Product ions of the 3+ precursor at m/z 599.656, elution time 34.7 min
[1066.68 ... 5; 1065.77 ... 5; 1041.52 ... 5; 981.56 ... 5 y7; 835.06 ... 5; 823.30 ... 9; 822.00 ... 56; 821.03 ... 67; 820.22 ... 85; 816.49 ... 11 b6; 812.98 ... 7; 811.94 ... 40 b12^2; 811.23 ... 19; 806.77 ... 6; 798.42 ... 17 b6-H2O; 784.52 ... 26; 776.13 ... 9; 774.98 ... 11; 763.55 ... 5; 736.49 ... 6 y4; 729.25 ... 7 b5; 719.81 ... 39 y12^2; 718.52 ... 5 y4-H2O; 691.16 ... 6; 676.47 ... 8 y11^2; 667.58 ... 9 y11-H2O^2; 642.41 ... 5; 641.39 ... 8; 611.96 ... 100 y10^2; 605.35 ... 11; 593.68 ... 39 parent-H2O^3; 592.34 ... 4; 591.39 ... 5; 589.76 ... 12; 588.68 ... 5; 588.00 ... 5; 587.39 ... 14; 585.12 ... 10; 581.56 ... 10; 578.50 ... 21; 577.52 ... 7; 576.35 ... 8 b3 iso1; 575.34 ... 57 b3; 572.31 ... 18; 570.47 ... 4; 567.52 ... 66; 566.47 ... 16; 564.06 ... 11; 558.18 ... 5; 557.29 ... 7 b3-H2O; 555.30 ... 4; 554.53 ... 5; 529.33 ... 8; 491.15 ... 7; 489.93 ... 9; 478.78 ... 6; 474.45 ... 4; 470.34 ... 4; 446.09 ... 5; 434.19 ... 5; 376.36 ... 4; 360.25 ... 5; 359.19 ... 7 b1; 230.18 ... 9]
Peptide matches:
  (+229.16)-ESEPGSSASFGK(+229.16)R	high, 99%
Molecular formula: C71[13C]8H127N19[15N]2O26
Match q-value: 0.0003
Organism: Homo sapiens

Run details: The biological source of the sample is Homo sapiens. Experimental condition: fraction: 18. Digestion was done with trypsin. Spectra from Orbitrap Fusion Lumos, fragmentation method CID. Fragments were measured at unit resolution, so match them within 0.5 m/z.